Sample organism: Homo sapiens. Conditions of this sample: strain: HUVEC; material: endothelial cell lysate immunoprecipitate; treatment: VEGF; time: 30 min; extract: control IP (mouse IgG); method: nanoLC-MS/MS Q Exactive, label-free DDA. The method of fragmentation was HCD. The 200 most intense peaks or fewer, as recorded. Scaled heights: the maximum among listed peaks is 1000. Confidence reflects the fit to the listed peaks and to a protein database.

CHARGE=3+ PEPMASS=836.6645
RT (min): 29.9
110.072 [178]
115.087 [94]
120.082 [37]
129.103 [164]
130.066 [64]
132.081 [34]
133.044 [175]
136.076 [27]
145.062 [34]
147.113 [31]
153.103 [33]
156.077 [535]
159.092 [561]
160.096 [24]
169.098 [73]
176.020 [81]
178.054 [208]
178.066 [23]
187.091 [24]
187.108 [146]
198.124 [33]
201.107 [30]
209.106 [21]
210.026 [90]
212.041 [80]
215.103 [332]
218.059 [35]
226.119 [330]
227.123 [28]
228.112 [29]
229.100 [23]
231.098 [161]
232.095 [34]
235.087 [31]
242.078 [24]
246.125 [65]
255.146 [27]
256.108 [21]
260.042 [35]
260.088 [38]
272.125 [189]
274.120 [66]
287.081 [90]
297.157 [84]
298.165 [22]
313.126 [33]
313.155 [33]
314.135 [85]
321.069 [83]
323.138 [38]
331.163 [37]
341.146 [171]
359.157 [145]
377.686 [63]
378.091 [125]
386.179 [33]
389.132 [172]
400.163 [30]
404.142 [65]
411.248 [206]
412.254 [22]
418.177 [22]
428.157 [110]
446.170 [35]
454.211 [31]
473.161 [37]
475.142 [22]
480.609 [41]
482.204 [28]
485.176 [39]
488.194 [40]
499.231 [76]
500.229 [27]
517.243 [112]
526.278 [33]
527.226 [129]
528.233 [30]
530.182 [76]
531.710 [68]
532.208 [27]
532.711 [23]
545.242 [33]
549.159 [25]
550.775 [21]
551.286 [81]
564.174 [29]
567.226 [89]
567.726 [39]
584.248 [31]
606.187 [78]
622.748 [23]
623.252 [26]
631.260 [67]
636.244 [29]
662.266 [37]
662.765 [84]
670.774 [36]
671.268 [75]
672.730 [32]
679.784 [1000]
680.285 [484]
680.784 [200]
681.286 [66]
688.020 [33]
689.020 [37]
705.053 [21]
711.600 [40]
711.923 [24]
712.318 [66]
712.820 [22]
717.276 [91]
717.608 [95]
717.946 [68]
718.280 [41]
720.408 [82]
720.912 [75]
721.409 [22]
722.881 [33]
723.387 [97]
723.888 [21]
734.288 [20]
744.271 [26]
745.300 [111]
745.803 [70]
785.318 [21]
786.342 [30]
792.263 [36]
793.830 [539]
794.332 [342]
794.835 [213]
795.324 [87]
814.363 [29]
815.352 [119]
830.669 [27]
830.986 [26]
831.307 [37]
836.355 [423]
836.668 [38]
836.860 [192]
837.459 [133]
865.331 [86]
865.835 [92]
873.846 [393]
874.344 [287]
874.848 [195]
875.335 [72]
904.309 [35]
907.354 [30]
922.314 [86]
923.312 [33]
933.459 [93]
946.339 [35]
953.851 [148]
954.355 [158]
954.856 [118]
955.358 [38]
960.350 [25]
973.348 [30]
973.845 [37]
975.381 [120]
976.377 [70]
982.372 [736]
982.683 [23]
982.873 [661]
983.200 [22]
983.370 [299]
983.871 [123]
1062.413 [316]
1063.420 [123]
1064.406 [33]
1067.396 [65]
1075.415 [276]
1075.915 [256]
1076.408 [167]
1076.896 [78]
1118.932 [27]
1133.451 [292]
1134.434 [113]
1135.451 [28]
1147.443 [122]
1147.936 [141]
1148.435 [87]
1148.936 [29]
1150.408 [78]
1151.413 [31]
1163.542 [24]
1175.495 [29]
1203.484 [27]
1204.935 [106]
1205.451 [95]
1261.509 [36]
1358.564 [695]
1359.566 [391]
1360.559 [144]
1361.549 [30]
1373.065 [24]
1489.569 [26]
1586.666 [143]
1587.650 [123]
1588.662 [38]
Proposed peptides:
1) VDGSWGC[+57.0215]C[+57.0215]PMPQASC[+57.0215]C[+57.0215]EDRVH (0.99)
Modified residues: carbamidomethylation on C7, carbamidomethylation on C8, carbamidomethylation on C15 and carbamidomethylation on C16
Formula: C99H150N32O35S5
Calculated mass: 2506.9545 Da
Precursor mass error: +6.8 ppm
Intensity explained: 70%
Bonds covered: 17 of 20
Source protein: Progranulin (GRN, P28799)
Protein positions: 143-163
Neutral mass: 2506.972 Da
Order not shown by the fragments: V1-D2, G6-C7, C16-E17
Assigned peaks:
y11++: 679.784
y16++: 982.372
y11: 1358.564
y16++ iso1: 982.873
imm W: 159.092
y13++: 793.830
y1: 156.077
y11++ iso1: 680.285
y14++: 873.846
y11 iso1: 1359.566
y13++ iso1: 794.332
b2: 215.103
internal-PQ: 226.119
y8: 1062.413
y16++ iso2: 983.370
y9: 1133.451
y14++ iso1: 874.344
y17++: 1075.415
y17++ iso1: 1075.915
y13++ iso2: 794.835
y3: 411.248
y11++ iso2: 680.784
y14++ iso2: 874.848
b3: 272.125
imm H: 110.072
imm C(cam): 133.044
internal-C[+57.0215]PM: 389.132
b4-H2O: 341.146
y17++ iso2: 1076.408
a2: 187.108
b4: 359.157
y11 iso2: 1360.559
y13: 1586.666
y19++ iso1: 1147.936
b5-H2O: 527.226
internal-GC[+57.0215]C[+57.0215]: 378.091
y16++ iso3: 983.871
y8 iso1: 1063.420
y19++: 1147.443
y7: 975.381
y6: 815.352
a5: 517.243
y12++: 745.300
y14-NH3++ iso1: 865.835
y9++: 567.226
y19++ iso2: 1148.435
b8: 922.314
y14-NH3++: 865.331
internal-PQA: 297.157
internal-C[+57.0215]C[+57.0215]: 321.069
b10: 1150.408
y11-NH3++: 671.268
y7 iso1: 976.377
y12++ iso1: 745.803
y8++: 531.710
y10++: 631.260
internal-SW: 274.120
y11++ iso3: 681.286
internal-WGC[+57.0215]: 404.142
internal-SW-CO: 246.125
y7++: 488.194
y9++ iso1: 567.726
internal-DGS: 260.088
a4: 331.163
y11-H2O++: 670.774
y10: 1261.509
internal-DGSW: 446.170
b8-H2O: 904.309
internal-GC[+57.0215]: 218.059
internal-GS: 145.062
b5: 545.242
y4: 526.278
b8 iso1: 923.312
internal-PQ-CO: 198.124
b10 iso1: 1151.413
b6-H2O: 584.248
internal-PMPQ: 454.211
internal-PM-CO: 201.107
b5-H2O iso1: 528.233
internal-WGC[+57.0215]C[+57.0215]: 564.174
y19++ iso3: 1148.936
internal-PQ iso1: 227.123
y2: 255.146
y18++: 1118.932
y8++ iso1: 532.208
precursor-NH3+++: 830.986
y10-NH3++ iso1: 623.252
internal-DGS-H2O: 242.078
imm W iso1: 160.096
y8++ iso2: 532.711
internal-PM: 229.100
y10-NH3++: 622.748
y3 iso1: 412.254
internal-GC[+57.0215]C[+57.0215]P: 475.142
internal-SW-H2O: 256.108
y13-NH3++: 785.318